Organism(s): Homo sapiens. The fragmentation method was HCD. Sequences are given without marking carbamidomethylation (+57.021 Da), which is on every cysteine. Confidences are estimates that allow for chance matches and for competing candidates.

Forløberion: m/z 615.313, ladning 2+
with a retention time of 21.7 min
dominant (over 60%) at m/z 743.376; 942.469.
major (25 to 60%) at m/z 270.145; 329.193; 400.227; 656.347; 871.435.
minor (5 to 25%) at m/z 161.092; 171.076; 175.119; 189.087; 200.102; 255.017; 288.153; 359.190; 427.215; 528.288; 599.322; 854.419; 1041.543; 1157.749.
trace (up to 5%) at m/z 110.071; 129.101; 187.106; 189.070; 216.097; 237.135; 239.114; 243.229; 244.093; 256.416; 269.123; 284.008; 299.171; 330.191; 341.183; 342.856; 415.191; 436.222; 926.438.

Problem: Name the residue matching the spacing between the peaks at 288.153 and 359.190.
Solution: Here the gap is 71.037, a match for alanine (A) with its residue mass of 71.037.

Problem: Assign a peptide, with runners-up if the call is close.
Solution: TSVAQSGAQAPGR, probability 99%

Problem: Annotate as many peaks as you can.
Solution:
- y1, 175.119
- y3, 329.193
- y4, 400.227
- y5, 528.288
- y6, 599.322
- y7, 656.347
- y8, 743.376
- y9, 871.435
- y9^2+, 436.222
- y10, 942.469
- y11, 1041.543
- b2, 189.087
- b3, 288.153
- b4, 359.190
- y9-17, 854.419
- y9-18^2+, 427.215
- b2-18, 171.076
- b3-18, 270.145
- b4-18, 341.183
- a2, 161.092
- internal SV, 187.106
- internal AQ, 200.102
- internal QS, 216.097
- internal VAQ, 299.171